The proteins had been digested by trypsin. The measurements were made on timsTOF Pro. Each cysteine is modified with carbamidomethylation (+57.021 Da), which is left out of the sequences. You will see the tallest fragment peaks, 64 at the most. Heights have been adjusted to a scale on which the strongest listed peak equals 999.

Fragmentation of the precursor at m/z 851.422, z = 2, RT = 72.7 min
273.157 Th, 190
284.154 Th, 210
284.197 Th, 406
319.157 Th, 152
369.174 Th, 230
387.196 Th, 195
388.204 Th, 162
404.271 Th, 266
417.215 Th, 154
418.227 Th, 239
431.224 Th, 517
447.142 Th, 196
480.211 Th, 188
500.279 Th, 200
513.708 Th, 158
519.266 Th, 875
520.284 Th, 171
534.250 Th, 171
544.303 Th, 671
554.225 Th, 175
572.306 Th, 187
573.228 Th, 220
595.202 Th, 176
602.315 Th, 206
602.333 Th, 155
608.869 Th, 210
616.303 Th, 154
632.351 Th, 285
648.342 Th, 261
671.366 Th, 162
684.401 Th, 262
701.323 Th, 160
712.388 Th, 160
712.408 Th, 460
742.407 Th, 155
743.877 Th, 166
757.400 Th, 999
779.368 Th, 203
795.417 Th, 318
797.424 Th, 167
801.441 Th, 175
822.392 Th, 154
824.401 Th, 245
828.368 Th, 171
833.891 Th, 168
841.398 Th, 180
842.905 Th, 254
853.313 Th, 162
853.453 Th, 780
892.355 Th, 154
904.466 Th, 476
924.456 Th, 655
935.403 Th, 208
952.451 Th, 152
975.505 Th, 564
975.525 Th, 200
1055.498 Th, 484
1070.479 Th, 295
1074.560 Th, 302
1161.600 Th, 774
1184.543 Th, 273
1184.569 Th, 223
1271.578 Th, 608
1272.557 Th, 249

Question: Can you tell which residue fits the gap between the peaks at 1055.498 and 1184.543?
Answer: The residue matching the gap of 129.045 is glutamate (E), residue mass 129.043.

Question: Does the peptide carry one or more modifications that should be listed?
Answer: No, there is none to report.

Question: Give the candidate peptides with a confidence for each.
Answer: {"IGLFSEMEYITVGDK": "90%"}

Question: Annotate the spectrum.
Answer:
319.157  y_3
418.227  y_4
519.266  y_5
632.351  y_6
795.417  y_7
924.456  y_8
1055.498  y_9
1184.543  y_10
1271.578  y_11
284.197  b_3
1070.479  b_9
701.323  y_12-NH3 2+
500.279  b_5-H2O
842.905  prec-NH3 2+

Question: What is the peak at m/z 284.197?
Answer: That peak, m/z 284.197, is b_3: the first 3 residues (IGL), charge 1+.

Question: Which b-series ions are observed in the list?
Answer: b3 and b9.

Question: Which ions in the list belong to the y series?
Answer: y3, y4, y5, y6, y7, y8, y9, y10 and y11.

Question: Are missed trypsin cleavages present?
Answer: It has none.